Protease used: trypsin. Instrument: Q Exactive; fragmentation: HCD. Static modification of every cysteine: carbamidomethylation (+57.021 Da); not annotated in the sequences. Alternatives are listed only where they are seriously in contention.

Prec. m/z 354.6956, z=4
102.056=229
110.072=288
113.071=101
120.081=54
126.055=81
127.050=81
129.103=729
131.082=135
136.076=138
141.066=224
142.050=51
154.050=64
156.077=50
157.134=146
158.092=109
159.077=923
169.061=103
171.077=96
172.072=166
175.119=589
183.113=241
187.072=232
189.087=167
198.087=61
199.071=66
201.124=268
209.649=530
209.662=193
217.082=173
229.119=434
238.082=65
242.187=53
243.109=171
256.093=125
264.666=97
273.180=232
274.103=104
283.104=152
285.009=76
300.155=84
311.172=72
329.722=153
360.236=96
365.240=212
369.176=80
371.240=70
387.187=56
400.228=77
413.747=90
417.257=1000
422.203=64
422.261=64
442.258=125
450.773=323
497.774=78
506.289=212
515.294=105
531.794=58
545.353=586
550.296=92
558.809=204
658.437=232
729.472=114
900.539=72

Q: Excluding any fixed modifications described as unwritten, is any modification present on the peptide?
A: No, nothing to report.

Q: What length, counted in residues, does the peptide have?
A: Residues: 14.

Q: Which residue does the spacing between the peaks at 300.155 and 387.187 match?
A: The match is serine (S): gap 87.032, residue mass 87.032.

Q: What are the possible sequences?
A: LDASEGNALKGGKR (confidence 99%)

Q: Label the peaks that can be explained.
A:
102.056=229 imm E
110.072=288 none
113.071=101 none
120.081=54 none
126.055=81 none
127.050=81 none
129.103=729 none
131.082=135 int(AS-CO)
136.076=138 none
141.066=224 int(AS-H2O)
142.050=51 none
154.050=64 none
156.077=50 none
157.134=146 none
158.092=109 y1-NH3
159.077=923 int(AS)
169.061=103 none
171.077=96 none
172.072=166 int(GN)
175.119=589 y1
183.113=241 none
187.072=232 int(DA)
189.087=167 int(SE-CO)
198.087=61 none
199.071=66 int(SE-H2O)
201.124=268 a2
209.649=530 none
209.662=193 none
217.082=173 int(SE)
229.119=434 b2
238.082=65 none
242.187=53 int(LK)
243.109=171 int(GNA)
256.093=125 int(DAS-H2O)
264.666=97 y5-NH3 2+
273.180=232 y5 2+
274.103=104 int(DAS)
283.104=152 none
285.009=76 none
300.155=84 b3
311.172=72 none
329.722=153 y6 2+
360.236=96 y3
365.240=212 y7 2+
369.176=80 b4-H2O
371.240=70 int(KGGK)
387.187=56 b4
400.228=77 y4-NH3
413.747=90 y8-NH3 2+
417.257=1000 y4
422.203=64 none
422.261=64 y8 2+
442.258=125 y9-NH3 2+
450.773=323 y9 2+
497.774=78 none
506.289=212 y10-H2O 2+
515.294=105 y10 2+
531.794=58 none
545.353=586 y5
550.296=92 y11-NH3 2+
558.809=204 y11 2+
658.437=232 y6
729.472=114 y7
900.539=72 y9

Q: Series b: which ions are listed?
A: b2, b3 and b4.

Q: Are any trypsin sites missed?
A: 2 (after K10 and K13).